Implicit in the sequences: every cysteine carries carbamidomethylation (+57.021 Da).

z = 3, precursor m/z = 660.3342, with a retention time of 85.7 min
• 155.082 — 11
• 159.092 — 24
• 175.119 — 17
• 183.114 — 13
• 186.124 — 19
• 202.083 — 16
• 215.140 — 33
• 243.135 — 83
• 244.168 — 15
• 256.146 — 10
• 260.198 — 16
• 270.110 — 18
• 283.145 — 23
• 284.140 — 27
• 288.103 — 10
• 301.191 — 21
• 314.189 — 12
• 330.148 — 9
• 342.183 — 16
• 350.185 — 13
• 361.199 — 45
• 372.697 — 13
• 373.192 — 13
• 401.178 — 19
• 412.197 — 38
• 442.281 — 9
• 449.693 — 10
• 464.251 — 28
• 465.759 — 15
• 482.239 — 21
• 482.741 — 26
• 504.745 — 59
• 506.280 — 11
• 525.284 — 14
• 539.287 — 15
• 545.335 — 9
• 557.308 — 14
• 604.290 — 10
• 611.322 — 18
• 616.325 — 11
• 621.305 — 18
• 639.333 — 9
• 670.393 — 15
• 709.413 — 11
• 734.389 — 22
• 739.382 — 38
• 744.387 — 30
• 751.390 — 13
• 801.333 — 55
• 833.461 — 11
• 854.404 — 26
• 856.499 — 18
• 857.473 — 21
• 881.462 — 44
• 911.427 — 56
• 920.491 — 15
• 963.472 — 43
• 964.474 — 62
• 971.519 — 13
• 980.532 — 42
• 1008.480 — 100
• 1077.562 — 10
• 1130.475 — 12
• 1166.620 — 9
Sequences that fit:
1. FGKPWQLNPGDGAFYGPK, 0.99
Mods: none | Calculated mass: 1977.9737 Da | Mass error: +3.6 ppm | Bonds covered: 11 of 17 | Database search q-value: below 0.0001 | Residues the ladder does not order: F1-W5, G12-A13, P17-K18
Peak identities: 1008.480 is y10, 504.745 is y10^2, 911.427 is y9, 412.197 is PWQ internal, 739.382 is y7, 744.387 is b6, 464.251 is y4, 854.404 is y8, 159.092 is imm. W, 301.191 is y3, 857.473 is b7, 270.110 is PGD internal, 611.322 is y5, 244.168 is y2, 525.284 is PWQL internal, 372.697 is b6^2, 971.519 is b8, 616.325 is b5, 639.333 is PWQLN internal
Probably co-isolated: RPASNCDPYSVIDALM(ox)R (3+), giving 175.119 is y1, 506.280 is y4, 621.305 is y5, 734.389 is y6, 801.333 is b7, 833.461 is y7, 920.491 is y8

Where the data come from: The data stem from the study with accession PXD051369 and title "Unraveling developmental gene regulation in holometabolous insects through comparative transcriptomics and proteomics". Taxonomy: Bombyx mori. Sample details: material: whole animal; time: pupa, day 3 post-pupation; stage: pupa. The proteins were cleaved with trypsin. The measurements used Orbitrap Exploris 480 as the mass spectrometer and HCD for fragmentation.